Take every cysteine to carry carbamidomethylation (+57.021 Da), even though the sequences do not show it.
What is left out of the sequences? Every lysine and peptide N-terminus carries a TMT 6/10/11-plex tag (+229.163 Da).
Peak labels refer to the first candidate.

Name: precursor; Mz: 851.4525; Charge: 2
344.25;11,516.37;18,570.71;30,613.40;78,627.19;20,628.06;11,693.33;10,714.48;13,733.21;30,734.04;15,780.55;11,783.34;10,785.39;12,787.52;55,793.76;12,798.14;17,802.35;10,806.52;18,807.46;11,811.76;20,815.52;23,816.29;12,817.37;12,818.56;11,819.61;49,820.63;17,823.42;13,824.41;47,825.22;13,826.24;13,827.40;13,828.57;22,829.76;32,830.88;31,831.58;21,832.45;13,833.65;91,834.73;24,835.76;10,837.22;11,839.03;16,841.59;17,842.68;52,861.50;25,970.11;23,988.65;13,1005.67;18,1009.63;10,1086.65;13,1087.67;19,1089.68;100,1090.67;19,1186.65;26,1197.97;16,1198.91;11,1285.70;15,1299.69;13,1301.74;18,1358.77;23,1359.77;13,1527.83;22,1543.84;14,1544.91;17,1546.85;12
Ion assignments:
344.25	b1+
516.37	y4+
613.40	b4+
714.48	b5+
841.59	y7+
842.68	p-H2O++
861.50	b6+
988.65	y8+
1089.68	y9+
1090.67	y9+ iso1
1186.65	b9+
1285.70	b10+
1301.74	y11+
1358.77	y12+
1359.77	y12+ iso1
1527.83	b12+
Candidate peptides:
  NGPDTFPVEVLER: near certain, 99%
Calculated mass: 1700.8936 Da; Precursor error: -1.9 ppm; Matched intensity: 33%; Bond coverage: 8 of 12; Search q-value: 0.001; Protein match: Msx2-interacting protein (Spen, A2ADB0); Protein's organism: Mus musculus; Residues the ladder does not order: P3-D4, P7-E9, L11-E12

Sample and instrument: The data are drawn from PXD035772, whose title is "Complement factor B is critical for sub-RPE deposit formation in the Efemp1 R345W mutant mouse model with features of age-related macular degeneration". The sample was taken from Mus musculus. Digestion: trypsin. Run on Orbitrap Fusion Lumos, fragmented with CID. The fragment scans are low resolution (about ±0.5 m/z).